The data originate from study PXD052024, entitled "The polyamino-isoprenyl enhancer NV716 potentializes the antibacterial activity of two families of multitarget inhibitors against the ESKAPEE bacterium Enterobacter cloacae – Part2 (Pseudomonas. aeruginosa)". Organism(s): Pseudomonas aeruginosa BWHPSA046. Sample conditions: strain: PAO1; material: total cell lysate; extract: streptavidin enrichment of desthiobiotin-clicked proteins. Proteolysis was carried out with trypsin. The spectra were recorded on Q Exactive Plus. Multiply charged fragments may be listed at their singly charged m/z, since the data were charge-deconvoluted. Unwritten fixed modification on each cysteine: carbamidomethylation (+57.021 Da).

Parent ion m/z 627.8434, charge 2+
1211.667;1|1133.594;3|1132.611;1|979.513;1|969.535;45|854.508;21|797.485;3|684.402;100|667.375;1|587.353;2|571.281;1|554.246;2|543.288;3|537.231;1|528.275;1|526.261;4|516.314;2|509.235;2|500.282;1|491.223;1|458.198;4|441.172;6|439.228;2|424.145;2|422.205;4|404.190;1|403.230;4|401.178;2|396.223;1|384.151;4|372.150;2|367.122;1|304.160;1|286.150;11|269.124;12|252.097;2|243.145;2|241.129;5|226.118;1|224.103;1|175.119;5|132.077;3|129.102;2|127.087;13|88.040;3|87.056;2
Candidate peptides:
  NK[Carbamyl]DGIPAIVER (85%)
  something else (15%)
Modifications: carbamylation on K2; Protein match: Large ribosomal subunit protein uL2 (rplB, Q9HWD8); Taxon: Pseudomonas aeruginosa; Precursor neutral mass: 1253.672 Da
Annotated peaks:
m/z 87.06: a1
m/z 88.04: immonium D
m/z 175.12: y1
m/z 269.12: b2-NH3
m/z 286.15: b2
m/z 304.16: y2
m/z 384.15: b3-NH3
m/z 401.18: b3
m/z 403.23: y3
m/z 441.17: b4-NH3
m/z 458.20: b4
m/z 516.31: y4
m/z 543.29: a5
m/z 571.28: b5
m/z 587.35: y5
m/z 667.38: y6-NH3
m/z 684.40: y6
m/z 797.49: y7
m/z 854.51: y8
m/z 969.54: y9